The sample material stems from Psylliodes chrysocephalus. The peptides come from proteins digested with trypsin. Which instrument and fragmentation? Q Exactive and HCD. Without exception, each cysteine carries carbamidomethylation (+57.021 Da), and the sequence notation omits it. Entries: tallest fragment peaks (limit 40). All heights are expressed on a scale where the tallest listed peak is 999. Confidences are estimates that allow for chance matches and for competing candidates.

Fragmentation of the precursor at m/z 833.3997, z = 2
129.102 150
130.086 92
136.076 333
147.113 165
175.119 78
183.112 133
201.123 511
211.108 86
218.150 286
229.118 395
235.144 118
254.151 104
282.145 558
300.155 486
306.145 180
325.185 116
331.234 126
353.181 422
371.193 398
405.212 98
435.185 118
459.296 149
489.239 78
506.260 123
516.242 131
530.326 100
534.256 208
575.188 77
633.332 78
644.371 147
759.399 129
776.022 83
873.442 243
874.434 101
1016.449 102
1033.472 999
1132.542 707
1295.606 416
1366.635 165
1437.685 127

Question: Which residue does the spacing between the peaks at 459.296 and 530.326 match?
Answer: The match is alanine (A): gap 71.030, residue mass 71.037.

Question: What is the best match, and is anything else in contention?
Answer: EVAAYVCNDNAQIAK (near certain, 99%)

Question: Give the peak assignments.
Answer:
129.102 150 y1-H2O
130.086 92 y1-NH3
136.076 333 immonium Y
147.113 165 y1
175.119 78 unknown
183.112 133 unknown
201.123 511 a2
211.108 86 b2-H2O
218.150 286 y2
229.118 395 b2
235.144 118 unknown
254.151 104 unknown
282.145 558 b3-H2O
300.155 486 b3
306.145 180 int AAY
325.185 116 unknown
331.234 126 y3
353.181 422 b4-H2O
371.193 398 b4
405.212 98 int VAAY
435.185 118 unknown
459.296 149 y4
489.239 78 unknown
506.260 123 a5
516.242 131 b5-H2O
530.326 100 y5
534.256 208 b5
575.188 77 unknown
633.332 78 unknown
644.371 147 y6
759.399 129 y7
776.022 83 unknown
873.442 243 y8
874.434 101 unknown
1016.449 102 y9-NH3
1033.472 999 y9
1132.542 707 y10
1295.606 416 y11
1366.635 165 y12
1437.685 127 y13

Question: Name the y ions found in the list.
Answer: y1, y2, y3, y4, y5, y6, y7, y8, y9, y10, y11, y12 and y13.

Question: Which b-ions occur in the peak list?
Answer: b2, b3, b4 and b5.

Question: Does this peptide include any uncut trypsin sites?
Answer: None were missed.